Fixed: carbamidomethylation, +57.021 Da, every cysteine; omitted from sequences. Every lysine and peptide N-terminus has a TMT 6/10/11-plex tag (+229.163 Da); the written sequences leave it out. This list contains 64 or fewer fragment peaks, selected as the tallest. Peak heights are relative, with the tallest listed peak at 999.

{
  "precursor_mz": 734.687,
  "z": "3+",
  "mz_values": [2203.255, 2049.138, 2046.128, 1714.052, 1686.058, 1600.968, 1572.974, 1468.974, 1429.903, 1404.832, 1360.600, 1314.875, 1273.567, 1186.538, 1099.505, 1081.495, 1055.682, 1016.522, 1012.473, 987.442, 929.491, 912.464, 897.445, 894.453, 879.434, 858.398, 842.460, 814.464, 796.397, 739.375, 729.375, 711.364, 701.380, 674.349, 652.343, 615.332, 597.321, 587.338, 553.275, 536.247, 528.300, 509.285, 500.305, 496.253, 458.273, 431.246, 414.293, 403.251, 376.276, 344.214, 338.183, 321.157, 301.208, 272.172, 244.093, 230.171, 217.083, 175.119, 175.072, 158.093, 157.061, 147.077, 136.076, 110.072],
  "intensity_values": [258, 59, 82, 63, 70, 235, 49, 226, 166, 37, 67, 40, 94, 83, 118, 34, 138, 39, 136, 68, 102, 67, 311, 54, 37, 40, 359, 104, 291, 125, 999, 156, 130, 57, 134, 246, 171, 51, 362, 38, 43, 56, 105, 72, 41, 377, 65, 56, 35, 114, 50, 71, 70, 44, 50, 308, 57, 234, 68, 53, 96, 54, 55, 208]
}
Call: NSPSNLSSSSDTGSVGGTYR
Reliability: 0.99
Calculated monoisotopic mass: 2201.0399 Da
Backbone bonds with an ion: 18 of 19
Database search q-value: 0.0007
Protein match: Signal-induced proliferation-associated 1-like protein 1 (SIPA1L1, O43166)
Order not fixed by the main ion series: G17-T18
Peaks accounted for: 729.375 b_5, 431.246 b_2, 553.275 y_5, 842.460 b_6, 897.445 y_9, 230.171 intact tag, 796.397 y_8, 615.332 b_4, 175.119 y_1, 597.321 b_4-18, 711.364 b_5-18, 1012.473 y_10, 652.343 y_6, 701.380 a_5, 739.375 y_7, 1099.505 y_11, 344.214 b_1, 500.305 a_3, 814.464 a_6, 929.491 b_7, 157.061 int SS-18, 1273.567 y_13, 1186.538 y_12, 496.253 y_4, 321.157 y_2-17, 175.072 int SS, 912.464 b_7-17, 1360.600 y_14, 217.083 int DT, 403.251 a_2, 136.076 imm Y, 147.077 int SS-28, 158.093 y_1-17, 587.338 a_4, 338.183 y_2, 528.300 b_3, 1016.522 b_8, 536.247 y_5-17, 879.434 y_9-18, 1081.495 y_11-18

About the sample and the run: This sample is of Homo sapiens origin. Sample conditions: strain: iPSC line with NKX2-1 GFP and SFTPC tdTomato reporters; material: iPSC-derived alveolar epithelial type 2 cells; genotype: doxycycline-inducible KRAS G12D in AAVS1; extract: whole proteome; tmt mix: doxycycline vs vehicle. The digest was prepared with trypsin. These spectra were measured on Q Exactive HF-X. The peak lists were processed by MaxQuant, which moves fragments of known charge to their 1+ m/z.